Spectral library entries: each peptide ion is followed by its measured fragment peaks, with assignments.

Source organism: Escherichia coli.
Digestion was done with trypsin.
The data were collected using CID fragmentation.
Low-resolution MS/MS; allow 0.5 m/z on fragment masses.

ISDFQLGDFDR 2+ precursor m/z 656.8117
374.18[10%]
435.19[9%] a(4)
437.20[12%] y(3)
463.24[6%] b(4)
477.95[15%]
487.31[9%]
552.20[12%] y(4)
573.18[8%] b(5)-H2O
574.26[8%]
591.24[30%] b(5)
600.42[11%] y(10)++
609.24[69%] y(5)
610.22[14%] y(5) isotope
621.20[9%]
638.43[17%]
639.30[23%]
647.69[100%] prec-H2O++
648.68[7%]
686.30[6%] b(6)-H2O
687.31[6%]
704.37[26%] b(6)
705.41[9%] b(6) isotope
712.38[7%]
722.33[43%] y(6)
723.30[11%] y(6) isotope
744.34[6%] b(7)-NH3
761.46[6%] b(7)
825.51[7%]
850.43[27%] y(7)
851.44[6%] y(7) isotope
876.50[7%] b(8)
915.72[14%]
938.55[10%]
939.53[6%]
954.51[22%]
955.57[11%]
997.54[12%] y(8)
1112.52[23%] y(9)
1113.49[11%] y(9) isotope
1199.62[7%] y(10)
Probability: 0.99

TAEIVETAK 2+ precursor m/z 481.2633
145.10[9%] a(2)
173.05[23%] b(2)
302.13[18%] b(3)
303.10[4%]
319.16[6%] y(3)
324.15[3%]
366.30[6%]
368.11[7%]
386.30[8%]
387.22[6%]
395.41[7%] y(7)++
397.31[5%] b(4)-H2O
415.17[23%] b(4)
416.11[5%] b(4) isotope
445.24[4%]
448.23[18%] y(4)
449.21[7%] y(4) isotope
453.25[4%]
459.20[12%]
460.15[6%]
463.13[11%]
464.09[6%]
466.24[4%]
469.91[4%]
472.11[28%] prec-H2O++
472.84[15%]
475.03[42%]
475.87[5%]
514.29[9%] b(5)
547.29[46%] y(5)
548.24[12%] y(5) isotope
549.34[4%]
607.42[5%]
660.39[35%] y(6)
661.33[11%] y(6) isotope
714.42[3%]
735.31[6%]
736.32[5%]
789.45[100%] y(7)
790.43[35%] y(7) isotope
Probability: 0.99

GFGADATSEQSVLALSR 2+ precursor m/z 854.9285
262.15[14%] y(2) or b(3)
375.24[29%] y(3)
430.15[12%] b(5)-H2O
446.27[49%] y(4)
559.33[82%] y(5)
602.20[29%] b(7)-H2O
620.24[12%] b(7)
745.39[43%] y(7)
746.39[15%] y(7) isotope
752.87[15%] y(15)++
767.17[25%]
801.39[17%]
818.37[15%] b(9)-H2O
828.07[16%]
836.63[66%]
837.53[31%]
846.05[43%] prec-H2O++
873.56[32%] y(8)
946.37[15%] b(10)-H2O
964.40[21%] b(10)
1002.56[38%] y(9)
1003.60[11%] y(9) isotope
1089.63[100%] y(10)
1090.54[34%] y(10) isotope
1132.56[32%] b(12)-H2O
1133.60[13%] b(12)-H2O isotope
1150.60[27%] b(12)
1190.63[81%] y(11)
1191.67[28%] y(11) isotope
1245.59[29%] b(13)-H2O
1261.73[49%] y(12)
1262.64[18%] y(12) isotope
1263.66[26%] b(13)
1334.63[25%] b(14)
1335.57[12%] b(14) isotope
1376.77[23%] y(13)
1377.65[12%] y(13) isotope
1429.69[12%] b(15)-H2O
1447.83[28%] y(14) or b(15)
1448.75[19%]
Probability: 0.99

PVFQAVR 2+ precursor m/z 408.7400
169.13[26%] a(2)
170.18[4%]
173.14[27%]
175.16[12%] y(1)
183.12[6%]
197.10[25%] b(2)
201.11[25%]
202.17[4%]
207.14[4%]
211.07[5%]
274.15[4%] y(2)
308.29[13%]
309.02[4%]
344.19[6%] b(3)
345.19[6%] y(3)
373.22[6%]
374.13[5%]
387.62[5%]
390.16[7%]
391.08[34%]
392.12[8%]
393.68[5%]
399.48[27%]
400.28[22%]
402.48[11%]
403.34[6%]
473.29[9%] y(4)
474.28[4%] y(4) isotope
505.47[5%]
540.22[4%]
605.27[21%]
606.32[6%]
615.34[70%]
616.31[25%]
617.37[9%]
619.43[7%]
620.30[100%] y(5)
621.28[38%] y(5) isotope
719.38[13%] y(6)
720.42[5%] y(6) isotope
Probability: 0.99